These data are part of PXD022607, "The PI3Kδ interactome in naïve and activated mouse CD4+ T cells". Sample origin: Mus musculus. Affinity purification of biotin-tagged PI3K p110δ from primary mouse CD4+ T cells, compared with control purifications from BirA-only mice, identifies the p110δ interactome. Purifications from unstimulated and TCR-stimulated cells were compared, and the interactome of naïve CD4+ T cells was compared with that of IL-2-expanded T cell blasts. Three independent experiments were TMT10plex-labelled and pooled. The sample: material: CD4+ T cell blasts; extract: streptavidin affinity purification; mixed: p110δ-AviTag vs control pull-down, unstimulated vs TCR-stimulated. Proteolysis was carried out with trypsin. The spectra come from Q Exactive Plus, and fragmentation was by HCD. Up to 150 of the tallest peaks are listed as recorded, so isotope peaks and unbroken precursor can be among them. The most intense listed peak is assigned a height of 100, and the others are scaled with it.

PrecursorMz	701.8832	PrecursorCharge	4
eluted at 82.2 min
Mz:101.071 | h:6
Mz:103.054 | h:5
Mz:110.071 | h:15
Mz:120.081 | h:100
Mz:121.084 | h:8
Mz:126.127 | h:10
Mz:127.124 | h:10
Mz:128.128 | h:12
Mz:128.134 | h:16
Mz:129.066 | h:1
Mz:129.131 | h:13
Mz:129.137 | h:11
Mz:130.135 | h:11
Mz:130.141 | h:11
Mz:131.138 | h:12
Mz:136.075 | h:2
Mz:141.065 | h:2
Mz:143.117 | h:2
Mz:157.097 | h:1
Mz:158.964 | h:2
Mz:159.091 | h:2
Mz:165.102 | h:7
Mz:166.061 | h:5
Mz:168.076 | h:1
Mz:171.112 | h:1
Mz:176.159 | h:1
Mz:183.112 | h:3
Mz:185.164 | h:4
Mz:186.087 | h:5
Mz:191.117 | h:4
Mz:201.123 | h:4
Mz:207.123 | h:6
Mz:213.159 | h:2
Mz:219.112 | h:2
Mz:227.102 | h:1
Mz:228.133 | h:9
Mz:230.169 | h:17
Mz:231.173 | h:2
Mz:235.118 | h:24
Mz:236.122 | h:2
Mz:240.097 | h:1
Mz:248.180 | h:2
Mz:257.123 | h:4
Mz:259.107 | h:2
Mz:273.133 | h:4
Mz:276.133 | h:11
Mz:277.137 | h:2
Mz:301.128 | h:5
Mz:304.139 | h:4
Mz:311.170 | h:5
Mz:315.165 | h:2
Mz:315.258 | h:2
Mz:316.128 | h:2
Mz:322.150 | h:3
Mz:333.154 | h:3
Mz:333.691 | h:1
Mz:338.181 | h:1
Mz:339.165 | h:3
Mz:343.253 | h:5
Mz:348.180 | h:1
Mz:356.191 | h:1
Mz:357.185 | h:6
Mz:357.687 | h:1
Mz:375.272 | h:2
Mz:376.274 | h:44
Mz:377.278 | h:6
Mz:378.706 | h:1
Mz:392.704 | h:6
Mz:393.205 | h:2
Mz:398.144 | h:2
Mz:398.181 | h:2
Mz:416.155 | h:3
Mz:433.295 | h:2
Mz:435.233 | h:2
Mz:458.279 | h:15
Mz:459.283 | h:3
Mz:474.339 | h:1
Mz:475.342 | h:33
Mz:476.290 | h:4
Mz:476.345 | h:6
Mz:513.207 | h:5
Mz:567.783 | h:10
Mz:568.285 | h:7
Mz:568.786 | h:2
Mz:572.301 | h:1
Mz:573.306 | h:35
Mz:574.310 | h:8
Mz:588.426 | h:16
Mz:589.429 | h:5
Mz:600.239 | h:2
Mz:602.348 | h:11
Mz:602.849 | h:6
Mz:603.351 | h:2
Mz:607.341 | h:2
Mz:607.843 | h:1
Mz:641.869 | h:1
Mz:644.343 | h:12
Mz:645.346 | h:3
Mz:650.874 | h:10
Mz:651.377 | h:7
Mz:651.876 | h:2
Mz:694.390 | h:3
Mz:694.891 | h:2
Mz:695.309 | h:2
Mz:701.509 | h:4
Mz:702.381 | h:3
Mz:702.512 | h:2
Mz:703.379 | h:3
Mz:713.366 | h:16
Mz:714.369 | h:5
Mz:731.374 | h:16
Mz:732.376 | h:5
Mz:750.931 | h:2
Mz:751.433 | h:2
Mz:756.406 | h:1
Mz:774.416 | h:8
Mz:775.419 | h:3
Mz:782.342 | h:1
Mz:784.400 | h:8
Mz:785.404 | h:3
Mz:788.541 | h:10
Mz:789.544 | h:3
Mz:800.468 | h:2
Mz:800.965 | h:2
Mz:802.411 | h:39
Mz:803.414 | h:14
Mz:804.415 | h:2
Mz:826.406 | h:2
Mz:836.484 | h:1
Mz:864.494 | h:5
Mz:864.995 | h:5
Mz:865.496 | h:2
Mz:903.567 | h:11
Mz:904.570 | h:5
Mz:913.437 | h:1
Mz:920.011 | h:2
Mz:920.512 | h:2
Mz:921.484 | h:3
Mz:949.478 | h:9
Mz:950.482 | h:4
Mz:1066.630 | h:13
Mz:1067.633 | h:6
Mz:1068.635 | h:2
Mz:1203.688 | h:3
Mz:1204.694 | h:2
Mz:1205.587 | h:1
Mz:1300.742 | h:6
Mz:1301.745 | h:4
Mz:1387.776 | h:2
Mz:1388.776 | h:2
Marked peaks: y1 at 376.274, y2 at 475.342, y3 at 588.426, y5 at 788.541, y6 at 903.567, y7 at 1066.630, y8 at 1203.688, y8++ at 602.348, y9 at 1300.742, y9++ at 650.874, y10 at 1387.776, y10++ at 694.390, y11++ at 750.931, y12++ at 800.468, y14++ at 864.494, b1 at 343.253, b2 at 458.279, b3 at 573.306, b4 at 644.343, b5 at 731.374, b6 at 802.411, b7 at 949.478, b10 at 1205.587, y9-H2O++ at 641.869, y15-NH3++ at 920.011, b5-H2O at 713.366, b6-H2O at 784.400, a1 at 315.258, a5 at 703.379, a6 at 774.416, a7 at 921.484, internal GA at 129.066, internal AV-CO at 143.117, internal AV at 171.112, internal IS-H2O at 183.112, internal VI-CO at 185.164, internal QG at 186.087, internal AF-CO at 191.117, internal IS at 201.123, internal PH-CO at 207.123, internal VI at 213.159, internal AF at 219.112, internal GAV at 228.133, internal PH at 235.118, internal QGA at 257.123, internal HY-CO at 273.133, internal FQ at 276.133, internal HY at 301.128, internal SPH-H2O at 304.139, internal SPH at 322.150, internal FQG at 333.154, internal QGAV at 356.191, internal PHY at 398.181, internal HYD at 416.155, internal ISPH at 435.233, internal PHYD at 513.207, internal PHYDS at 600.239, imm Q at 101.071, imm H at 110.071, imm F at 120.081, imm Y at 136.075, intact tag at 230.169, reporter ion at 126.127, reporter ion at 127.124, reporter ion at 128.128, reporter ion at 128.134, reporter ion at 129.131, reporter ion at 129.137, reporter ion at 130.135, reporter ion at 130.141, reporter ion at 131.138, imm F M+1 at 121.084, intact tag M+1 at 231.173, internal PH M+1 at 236.122, internal FQ M+1 at 277.137, y1 M+1 at 377.278, b2 M+1 at 459.283, y2 M+1 at 476.345, b3 M+1 at 574.310, y3 M+1 at 589.429, y8++ M+1 at 602.849, y8++ M+2 at 603.351, b4 M+1 at 645.346, y9++ M+1 at 651.377, y9++ M+2 at 651.876, y10++ M+1 at 694.891, b5-H2O M+1 at 714.369, b5 M+1 at 732.376, y11++ M+1 at 751.433, a6 M+1 at 775.419, b6-H2O M+1 at 785.404, y5 M+1 at 789.544, y12++ M+1 at 800.965, b6 M+1 at 803.414, b6 M+2 at 804.415, y14++ M+1 at 864.995, y14++ M+2 at 865.496, y6 M+1 at 904.570, y15-NH3++ M+1 at 920.512, b7 M+1 at 950.482, y7 M+1 at 1067.633, y7 M+2 at 1068.635, y8 M+1 at 1204.694, y9 M+1 at 1301.745, y10 M+1 at 1388.776
Candidates, best first: {"[TMT6plex]-LDN[Deamidated]ASAFQGAVISPHYDSLLVK[TMT6plex]": "99%"}
Modified residues: a TMT 6/10/11-plex tag on the N-terminus, deamidation on N3 and a TMT 6/10/11-plex tag on K22; Molecular formula: C122[13C]8H204N28[15N]2O38; Theoretical neutral mass: 2803.5162 Da; Matched intensity: 88%; Precursor neutral mass: 2803.504 Da